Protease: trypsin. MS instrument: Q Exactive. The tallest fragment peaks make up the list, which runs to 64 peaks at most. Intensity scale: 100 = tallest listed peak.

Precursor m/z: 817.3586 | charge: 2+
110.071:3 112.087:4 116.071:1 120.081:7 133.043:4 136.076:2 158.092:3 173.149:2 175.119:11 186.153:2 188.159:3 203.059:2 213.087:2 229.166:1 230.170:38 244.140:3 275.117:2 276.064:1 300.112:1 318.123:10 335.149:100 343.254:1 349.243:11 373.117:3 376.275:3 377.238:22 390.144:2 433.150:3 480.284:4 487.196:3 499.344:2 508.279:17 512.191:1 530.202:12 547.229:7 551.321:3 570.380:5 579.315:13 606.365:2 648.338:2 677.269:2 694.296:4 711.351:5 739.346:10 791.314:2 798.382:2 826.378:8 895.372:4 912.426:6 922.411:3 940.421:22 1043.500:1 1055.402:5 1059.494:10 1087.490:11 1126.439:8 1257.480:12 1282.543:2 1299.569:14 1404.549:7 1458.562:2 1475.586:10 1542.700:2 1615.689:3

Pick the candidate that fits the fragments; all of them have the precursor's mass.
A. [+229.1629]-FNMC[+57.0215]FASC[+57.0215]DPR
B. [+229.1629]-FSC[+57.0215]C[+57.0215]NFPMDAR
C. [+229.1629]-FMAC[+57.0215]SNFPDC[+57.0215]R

Answer: C
Totals of matched b and y ions: 5 for A, 3 for B and 16 for C.

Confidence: 99%
Explained peaks:
335.149,y2
230.170,tag ion
940.421,b6
377.238,b1
508.279,b2
1299.569,b9
579.315,b3
530.202,y4-NH3
1257.480,y10
175.119,y1
1087.490,b7
349.243,a1
739.346,b4
318.123,y2-NH3
1059.494,a7
1126.439,y9
826.378,b5
547.229,y4
120.081,immonium F
912.426,a6
1055.402,y8
711.351,a4
895.372,y7
480.284,a2
112.087,immonium R-NH3
133.043,immonium C(cam)
694.296,y5
373.117,int PDC[+57.0215]
158.092,y1-NH3
433.150,y3-NH3
551.321,a3
922.411,b6-H2O
798.382,a5
213.087,int PD
1282.543,b9-NH3
677.269,y5-NH3
791.314,y6-NH3
276.064,int DC[+57.0215]